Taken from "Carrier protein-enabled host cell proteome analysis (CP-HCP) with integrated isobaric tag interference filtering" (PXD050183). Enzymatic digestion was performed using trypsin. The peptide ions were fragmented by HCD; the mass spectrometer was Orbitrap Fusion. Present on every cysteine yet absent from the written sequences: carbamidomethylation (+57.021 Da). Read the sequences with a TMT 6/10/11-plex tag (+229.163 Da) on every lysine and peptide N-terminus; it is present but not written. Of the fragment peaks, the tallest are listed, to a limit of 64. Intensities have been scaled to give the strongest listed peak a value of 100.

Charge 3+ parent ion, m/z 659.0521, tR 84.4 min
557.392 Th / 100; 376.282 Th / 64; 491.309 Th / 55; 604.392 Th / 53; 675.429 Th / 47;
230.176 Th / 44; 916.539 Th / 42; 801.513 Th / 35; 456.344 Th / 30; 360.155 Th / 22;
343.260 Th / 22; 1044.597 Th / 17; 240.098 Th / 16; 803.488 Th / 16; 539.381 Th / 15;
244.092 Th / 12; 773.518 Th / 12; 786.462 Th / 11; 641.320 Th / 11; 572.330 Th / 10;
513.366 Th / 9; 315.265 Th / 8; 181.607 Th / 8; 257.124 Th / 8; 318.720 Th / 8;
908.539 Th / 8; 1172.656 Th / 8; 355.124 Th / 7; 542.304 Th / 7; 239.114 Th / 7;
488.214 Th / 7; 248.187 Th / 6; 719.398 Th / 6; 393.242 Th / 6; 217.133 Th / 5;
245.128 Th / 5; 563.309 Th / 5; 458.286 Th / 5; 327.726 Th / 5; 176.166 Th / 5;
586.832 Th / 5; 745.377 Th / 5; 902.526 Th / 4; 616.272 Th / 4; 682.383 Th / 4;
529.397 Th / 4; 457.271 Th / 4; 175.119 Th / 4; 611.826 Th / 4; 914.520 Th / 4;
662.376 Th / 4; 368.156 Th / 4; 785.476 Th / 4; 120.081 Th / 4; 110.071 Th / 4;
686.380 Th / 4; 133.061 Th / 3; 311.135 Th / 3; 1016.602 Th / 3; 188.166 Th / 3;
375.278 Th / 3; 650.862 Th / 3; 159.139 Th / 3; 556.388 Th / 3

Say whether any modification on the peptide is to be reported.
No, there is none to report.

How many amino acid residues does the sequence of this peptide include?
Peptide length = 13 residues.

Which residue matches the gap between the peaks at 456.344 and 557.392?
The distance between the peaks is 101.048, which fits the residue mass of threonine (T), 101.048.

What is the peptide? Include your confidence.
1. LLTPFDQQQALDK 0.99

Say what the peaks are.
{"immonium F": 120.081, "int(DQ)": 244.092, "int(QQ)": 257.124, "a1": 315.265, "b1": 343.260, "y1": 376.282, "y5-18^2": 393.242, "b2": 456.344, "y6-18^2": 457.271, "y2": 491.309, "a3": 529.397, "b3-18": 539.381, "b3": 557.392, "y3": 604.392, "y4": 675.429, "a5": 773.518, "y5-18": 785.476, "y5-17": 786.462, "b5": 801.513, "y5": 803.488, "y6-17": 914.520, "b6": 916.539, "a7": 1016.602, "b7": 1044.597, "b8": 1172.656}

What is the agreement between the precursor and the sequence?
Theoretical m/z 659.0470; mass error +7.7 ppm.